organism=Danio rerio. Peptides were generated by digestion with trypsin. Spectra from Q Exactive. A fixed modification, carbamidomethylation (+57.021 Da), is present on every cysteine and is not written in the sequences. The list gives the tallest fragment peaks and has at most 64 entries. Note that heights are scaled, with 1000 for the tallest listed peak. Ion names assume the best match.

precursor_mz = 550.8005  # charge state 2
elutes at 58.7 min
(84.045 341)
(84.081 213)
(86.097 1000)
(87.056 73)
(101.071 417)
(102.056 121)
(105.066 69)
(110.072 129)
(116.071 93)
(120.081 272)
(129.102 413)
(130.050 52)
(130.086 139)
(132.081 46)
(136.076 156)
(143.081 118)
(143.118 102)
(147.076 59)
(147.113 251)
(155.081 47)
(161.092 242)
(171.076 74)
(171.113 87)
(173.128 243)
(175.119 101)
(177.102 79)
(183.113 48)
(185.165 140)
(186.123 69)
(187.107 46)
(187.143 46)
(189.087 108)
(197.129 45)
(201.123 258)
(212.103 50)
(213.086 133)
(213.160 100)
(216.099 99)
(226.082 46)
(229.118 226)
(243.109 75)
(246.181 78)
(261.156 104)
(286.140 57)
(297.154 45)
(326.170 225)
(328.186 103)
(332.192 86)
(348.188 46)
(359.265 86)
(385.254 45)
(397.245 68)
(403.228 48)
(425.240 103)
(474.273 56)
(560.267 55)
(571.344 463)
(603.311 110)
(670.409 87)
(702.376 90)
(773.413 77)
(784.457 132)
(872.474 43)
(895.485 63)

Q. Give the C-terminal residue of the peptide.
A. Lysine (K).

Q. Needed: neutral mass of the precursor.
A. 1099.586 Da, calculated as (m/z − 1.00728) × 2.

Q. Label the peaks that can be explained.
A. 147.113 y1, 261.156 y3, 332.192 y4, 403.228 y5, 603.311 y7, 702.376 y8, 773.413 y9, 872.474 y10, 229.118 b2, 328.186 b3, 129.102 y1-H2O, 130.086 y1-NH3, 186.123 y2-H2O, 187.107 y2-NH3, 201.123 a2, 286.140 int(DVA), 84.045 Imm-E-H2O, 84.081 Imm-K-NH3, 86.097 Imm-L/I, 102.056 Imm-E

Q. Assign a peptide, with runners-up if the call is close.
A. IDVAVEAAAGGK
Conf.: 0.99
Also possible: nothing close
Probable co-eluting peptide: TSQNVPDLVK (2+), giving 189.087 b2, 246.181 y2, 359.265 y3, 571.344 y5, 670.409 y6, 784.457 y7